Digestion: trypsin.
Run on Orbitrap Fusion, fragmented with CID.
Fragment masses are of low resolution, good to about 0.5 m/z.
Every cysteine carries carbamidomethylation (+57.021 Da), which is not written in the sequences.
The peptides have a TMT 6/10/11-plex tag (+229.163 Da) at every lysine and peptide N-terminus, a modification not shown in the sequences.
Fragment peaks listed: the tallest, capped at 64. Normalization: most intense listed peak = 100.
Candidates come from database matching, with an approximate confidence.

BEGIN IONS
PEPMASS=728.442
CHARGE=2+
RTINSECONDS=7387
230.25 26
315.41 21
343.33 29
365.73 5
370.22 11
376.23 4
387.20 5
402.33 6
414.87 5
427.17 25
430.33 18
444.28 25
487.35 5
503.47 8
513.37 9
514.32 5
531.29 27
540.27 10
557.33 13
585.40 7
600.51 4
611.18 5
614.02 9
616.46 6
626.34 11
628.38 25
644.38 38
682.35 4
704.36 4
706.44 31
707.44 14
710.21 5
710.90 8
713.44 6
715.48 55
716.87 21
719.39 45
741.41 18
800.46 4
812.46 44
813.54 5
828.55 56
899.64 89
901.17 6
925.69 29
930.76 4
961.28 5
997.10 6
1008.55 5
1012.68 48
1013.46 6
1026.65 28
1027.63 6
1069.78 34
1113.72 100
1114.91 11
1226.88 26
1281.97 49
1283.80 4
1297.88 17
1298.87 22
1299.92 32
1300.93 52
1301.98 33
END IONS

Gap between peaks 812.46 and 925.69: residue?
The spacing comes out at 113.23. That corresponds to leucine or isoleucine (L/I), residue mass 113.08.

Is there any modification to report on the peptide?
No, none to report.

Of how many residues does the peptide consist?
The peptide is 12 residues long.

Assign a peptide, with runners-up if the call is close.
1) LSTIALALGPDR (confident)

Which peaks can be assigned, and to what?
| m/z | ion |
|---|---|
| 315.41 | a1 |
| 343.33 | b1 |
| 370.22 | y3-NH3 |
| 387.20 | y3 |
| 402.33 | a2 |
| 427.17 | y4-NH3 |
| 430.33 | b2 |
| 444.28 | y4 |
| 503.47 | a3 |
| 513.37 | b3-H2O |
| 531.29 | b3 |
| 540.27 | y5-NH3 |
| 557.33 | y5 |
| 616.46 | a4 |
| 626.34 | b4-H2O |
| 628.38 | y6 |
| 644.38 | b4 |
| 715.48 | b5 |
| 719.39 | precursor-H2O++ |
| 741.41 | y7 |
| 812.46 | y8 |
| 813.54 | y8 isotope |
| 828.55 | b6 |
| 899.64 | b7 |
| 925.69 | y9 |
| 1008.55 | y10-H2O |
| 1012.68 | b8 |
| 1026.65 | y10 |
| 1027.63 | y10 isotope |
| 1069.78 | b9 |
| 1113.72 | y11 |
| 1114.91 | y11 isotope |

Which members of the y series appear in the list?
y3, y4, y5, y6, y7, y8, y9, y10 and y11.

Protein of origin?
Serine/threonine-protein phosphatase 2A 65 kDa regulatory subunit A beta (PAPYR_3835, A0ABQ8ULQ0), residues 42 to 53.

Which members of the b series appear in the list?
b1, b2, b3, b4, b5, b6, b7, b8 and b9.

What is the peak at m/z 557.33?
Assignment for m/z 557.33: y5, i.e. the last 5 residues (LGPDR), charge 1+.